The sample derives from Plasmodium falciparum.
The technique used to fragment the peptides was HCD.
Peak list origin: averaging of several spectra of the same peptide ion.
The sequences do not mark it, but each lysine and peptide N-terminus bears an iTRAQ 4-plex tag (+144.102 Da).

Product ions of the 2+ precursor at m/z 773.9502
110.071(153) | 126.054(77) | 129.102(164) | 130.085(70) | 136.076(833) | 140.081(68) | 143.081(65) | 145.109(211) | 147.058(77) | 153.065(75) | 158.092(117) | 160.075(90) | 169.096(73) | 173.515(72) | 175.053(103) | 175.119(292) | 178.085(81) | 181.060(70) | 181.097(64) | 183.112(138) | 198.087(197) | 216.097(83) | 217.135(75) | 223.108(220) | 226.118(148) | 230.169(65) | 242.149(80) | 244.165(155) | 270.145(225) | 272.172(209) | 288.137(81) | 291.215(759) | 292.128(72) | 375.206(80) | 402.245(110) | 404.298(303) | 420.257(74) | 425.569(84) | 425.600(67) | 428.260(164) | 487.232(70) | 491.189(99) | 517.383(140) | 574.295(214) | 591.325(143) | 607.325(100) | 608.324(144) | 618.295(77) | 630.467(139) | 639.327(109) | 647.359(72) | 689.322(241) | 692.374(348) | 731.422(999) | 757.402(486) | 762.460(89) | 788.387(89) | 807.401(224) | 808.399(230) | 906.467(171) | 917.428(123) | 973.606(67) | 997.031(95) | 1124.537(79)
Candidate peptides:
1. LSNDDVEILLK (99%)
Elemental formula: C63[13C]6H119N15[15N]2O22
Calculated mass: 1545.8858 Da
Cleavages seen: 7 of 10
Fragment annotation:
110.071(153) unassigned | 126.054(77) unassigned | 129.102(164) unassigned | 130.085(70) unassigned | 136.076(833) unassigned | 140.081(68) unassigned | 143.081(65) unassigned | 145.109(211) cleaved tag | 147.058(77) unassigned | 153.065(75) unassigned | 158.092(117) unassigned | 160.075(90) unassigned | 169.096(73) unassigned | 173.515(72) unassigned | 175.053(103) unassigned | 175.119(292) unassigned | 178.085(81) unassigned | 181.060(70) unassigned | 181.097(64) unassigned | 183.112(138) unassigned | 198.087(197) unassigned | 216.097(83) unassigned | 217.135(75) unassigned | 223.108(220) unassigned | 226.118(148) unassigned | 230.169(65) unassigned | 242.149(80) unassigned | 244.165(155) unassigned | 270.145(225) unassigned | 272.172(209) unassigned | 288.137(81) unassigned | 291.215(759) y1 | 292.128(72) unassigned | 375.206(80) unassigned | 402.245(110) unassigned | 404.298(303) y2 | 420.257(74) unassigned | 425.569(84) unassigned | 425.600(67) unassigned | 428.260(164) unassigned | 487.232(70) unassigned | 491.189(99) unassigned | 517.383(140) y3 | 574.295(214) b4 | 591.325(143) unassigned | 607.325(100) unassigned | 608.324(144) unassigned | 618.295(77) unassigned | 630.467(139) y4 | 639.327(109) unassigned | 647.359(72) unassigned | 689.322(241) b5 | 692.374(348) unassigned | 731.422(999) unassigned | 757.402(486) unassigned | 762.460(89) unassigned | 788.387(89) b6 | 807.401(224) unassigned | 808.399(230) unassigned | 906.467(171) unassigned | 917.428(123) b7 | 973.606(67) y7 | 997.031(95) unassigned | 1124.537(79) unassigned